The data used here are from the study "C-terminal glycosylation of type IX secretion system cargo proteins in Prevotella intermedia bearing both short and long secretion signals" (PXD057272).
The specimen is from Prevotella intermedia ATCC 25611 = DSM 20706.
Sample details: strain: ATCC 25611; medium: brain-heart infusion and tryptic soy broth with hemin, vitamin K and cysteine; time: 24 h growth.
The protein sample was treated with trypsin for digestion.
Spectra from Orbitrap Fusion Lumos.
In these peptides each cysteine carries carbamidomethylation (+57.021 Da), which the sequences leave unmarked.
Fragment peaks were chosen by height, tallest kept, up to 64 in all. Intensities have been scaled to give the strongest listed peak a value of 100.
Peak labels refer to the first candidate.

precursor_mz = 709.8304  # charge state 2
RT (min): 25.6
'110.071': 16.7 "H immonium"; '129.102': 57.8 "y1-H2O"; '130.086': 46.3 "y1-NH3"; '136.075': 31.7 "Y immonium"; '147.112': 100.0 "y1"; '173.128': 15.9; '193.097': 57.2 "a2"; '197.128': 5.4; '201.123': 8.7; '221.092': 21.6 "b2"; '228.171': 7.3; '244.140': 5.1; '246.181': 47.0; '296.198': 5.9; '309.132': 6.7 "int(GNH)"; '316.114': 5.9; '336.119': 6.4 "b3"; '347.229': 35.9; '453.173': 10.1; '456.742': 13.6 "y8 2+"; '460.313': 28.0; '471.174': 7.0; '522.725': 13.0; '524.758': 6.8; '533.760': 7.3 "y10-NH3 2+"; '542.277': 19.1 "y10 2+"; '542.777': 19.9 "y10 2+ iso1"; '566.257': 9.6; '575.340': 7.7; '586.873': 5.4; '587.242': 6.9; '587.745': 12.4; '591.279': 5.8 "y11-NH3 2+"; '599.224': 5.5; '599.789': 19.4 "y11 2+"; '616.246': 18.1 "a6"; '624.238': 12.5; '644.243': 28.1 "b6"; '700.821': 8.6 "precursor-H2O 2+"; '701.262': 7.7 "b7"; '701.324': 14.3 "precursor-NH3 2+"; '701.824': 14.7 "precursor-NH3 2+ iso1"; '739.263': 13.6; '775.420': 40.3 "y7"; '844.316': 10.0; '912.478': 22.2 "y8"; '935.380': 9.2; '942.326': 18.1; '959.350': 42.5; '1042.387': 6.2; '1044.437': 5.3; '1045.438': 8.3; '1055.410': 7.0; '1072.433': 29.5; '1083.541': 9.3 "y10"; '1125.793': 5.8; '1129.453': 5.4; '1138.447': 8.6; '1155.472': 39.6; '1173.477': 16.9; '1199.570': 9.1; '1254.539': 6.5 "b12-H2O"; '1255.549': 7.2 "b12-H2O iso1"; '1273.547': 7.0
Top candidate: GYDGNHGEDITIK
P(correct): 99%
Formula: C60H91N17O23; Calculated mass: 1417.6474 Da; Error: -0.8 ppm; Backbone bonds with an ion: 6 of 12; From protein: Peptidase (CTM50_04250, A0A2D3NA62); Observed mass: 1417.646 Da